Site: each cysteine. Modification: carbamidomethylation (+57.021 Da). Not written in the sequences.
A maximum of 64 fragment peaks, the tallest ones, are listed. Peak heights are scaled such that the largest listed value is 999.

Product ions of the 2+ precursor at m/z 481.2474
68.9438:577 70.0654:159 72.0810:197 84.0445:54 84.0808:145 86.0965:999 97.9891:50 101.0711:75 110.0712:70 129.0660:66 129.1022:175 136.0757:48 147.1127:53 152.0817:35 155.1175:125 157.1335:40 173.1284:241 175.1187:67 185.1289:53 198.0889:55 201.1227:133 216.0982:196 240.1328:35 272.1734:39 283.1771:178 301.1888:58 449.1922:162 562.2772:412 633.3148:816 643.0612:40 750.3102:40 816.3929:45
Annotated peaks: 86.0965 -> Imm-L/I, 101.0711 -> a2, 129.0660 -> b2, 157.1335 -> int. IA-CO, 173.1284 -> int. SI-CO, 175.1187 -> y1, 185.1289 -> int. IA, 198.0889 -> b3-H2O, 201.1227 -> int. SI, 216.0982 -> b3, 449.1922 -> y3, 562.2772 -> y4, 633.3148 -> y5
Likeliest peptide: AGSIAINCR
Certainty: 0.99
Formula: C38H68N14O13S | Calculated mass: 960.4811 Da | Protein: Sodium/potassium-transporting ATPase subunit beta-1 (nkb-1, Q93235) | Residues: 221-229 | Measured neutral mass: 960.480 Da | Stretches of unproven order: A1-G2, N7-C8

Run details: The sample derives from Caenorhabditis elegans. Sample conditions: material: whole animals, neuronal proteins labelled by TurboID; genotype: pkc-1(nj3) loss of function; pan-neuronal TurboID; time: young adult; extract: streptavidin-enriched proteins, total peptides. Digestion protease: trypsin. The measurements used Q Exactive HF as the mass spectrometer and HCD for fragmentation.